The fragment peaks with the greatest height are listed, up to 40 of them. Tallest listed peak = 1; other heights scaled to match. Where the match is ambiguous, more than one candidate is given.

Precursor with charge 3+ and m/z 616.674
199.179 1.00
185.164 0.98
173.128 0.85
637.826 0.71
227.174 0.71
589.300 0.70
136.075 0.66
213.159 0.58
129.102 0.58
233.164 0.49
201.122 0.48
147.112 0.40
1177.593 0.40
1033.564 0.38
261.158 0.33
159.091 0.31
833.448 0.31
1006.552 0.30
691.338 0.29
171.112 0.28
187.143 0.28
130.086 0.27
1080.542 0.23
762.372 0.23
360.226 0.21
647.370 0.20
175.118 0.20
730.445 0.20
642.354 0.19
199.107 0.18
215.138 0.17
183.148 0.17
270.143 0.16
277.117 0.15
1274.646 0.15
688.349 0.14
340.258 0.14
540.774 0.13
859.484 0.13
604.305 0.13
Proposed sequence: VIFITPPPLHEAAWEK (confidence 0.99)
Formula: C90H134N20O22; Theoretical neutral mass: 1846.9982 Da; Intensity explained: 41%; Bonds covered: 8 of 15; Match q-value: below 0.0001; Protein: Isoamyl acetate-hydrolyzing esterase 1 homolog (IAH1, A0A671YQR7); Residues: 124-139; Taxon: Sparus aurata; Precursor neutral mass: 1847.000 Da
What each peak is: 147.112 -> y(1), 604.305 -> y(5), 1080.542 -> y(9), 540.774 -> y(9)^2+, 1177.593 -> y(10), 589.300 -> y(10)^2+, 1274.646 -> y(11), 637.826 -> y(11)^2+, 688.349 -> y(12)^2+, 213.159 -> b(2), 360.226 -> b(3), 129.102 -> y(1)-18, 130.086 -> y(1)-17, 185.164 -> a(2), 159.091 -> immonium W

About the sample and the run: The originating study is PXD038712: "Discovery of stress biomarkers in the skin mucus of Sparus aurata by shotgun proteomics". organism=Sparus aurata. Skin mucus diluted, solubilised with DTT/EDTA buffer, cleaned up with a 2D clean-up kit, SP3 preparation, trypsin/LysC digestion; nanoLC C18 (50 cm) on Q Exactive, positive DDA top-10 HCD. Recorded for this sample: material: skin mucus; treatment: hypoxia. Proteins were proteolysed with trypsin. Acquisition was done on Q Exactive.